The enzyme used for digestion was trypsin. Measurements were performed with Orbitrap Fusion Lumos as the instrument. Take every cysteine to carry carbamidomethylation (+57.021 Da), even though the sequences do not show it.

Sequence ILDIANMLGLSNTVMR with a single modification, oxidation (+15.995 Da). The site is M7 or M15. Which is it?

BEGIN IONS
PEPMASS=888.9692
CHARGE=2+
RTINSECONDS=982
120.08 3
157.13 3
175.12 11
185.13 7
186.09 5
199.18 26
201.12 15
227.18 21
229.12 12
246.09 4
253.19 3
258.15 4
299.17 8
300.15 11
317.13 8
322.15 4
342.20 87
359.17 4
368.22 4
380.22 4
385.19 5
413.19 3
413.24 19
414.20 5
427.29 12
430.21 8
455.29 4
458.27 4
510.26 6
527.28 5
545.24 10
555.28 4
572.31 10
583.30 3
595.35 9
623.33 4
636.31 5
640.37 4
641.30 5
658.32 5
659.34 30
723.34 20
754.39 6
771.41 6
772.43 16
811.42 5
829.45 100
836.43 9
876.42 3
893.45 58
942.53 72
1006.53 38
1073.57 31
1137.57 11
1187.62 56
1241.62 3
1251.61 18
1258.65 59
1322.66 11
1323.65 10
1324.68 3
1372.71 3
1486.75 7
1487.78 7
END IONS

The site that agrees with y6 at 723.34, y8 at 893.45 and y9 at 1006.53 is M15 and not M7. The site turns out to be M15: ILDIANMLGLSNTVM[Oxidation]R.

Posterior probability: 0.99
Peak annotations:
y1	175.12
y2	322.15
y5	636.31
y6	723.34
y7	836.43
y8	893.45
y9	1006.53
y10	1137.57
y11	1251.61
y12	1322.66
b2	227.18
b3	342.20
b4	455.29
b6	640.37
b7	771.41
y2-64	258.15
y4-64	458.27
y5-64	572.31
y6-64	659.34
y7-64	772.43
y8-64	829.45
y8-17	876.42
y9-64	942.53
y10-64	1073.57
y11-64	1187.62
y12-64	1258.65
b6-17	623.33
a2	199.18
a4	427.29
internal IAN	299.17
internal DIA	300.15
internal ANM	317.13
internal NML	359.17
internal LDIA	413.24
internal DIAN	414.20
internal IANM	430.21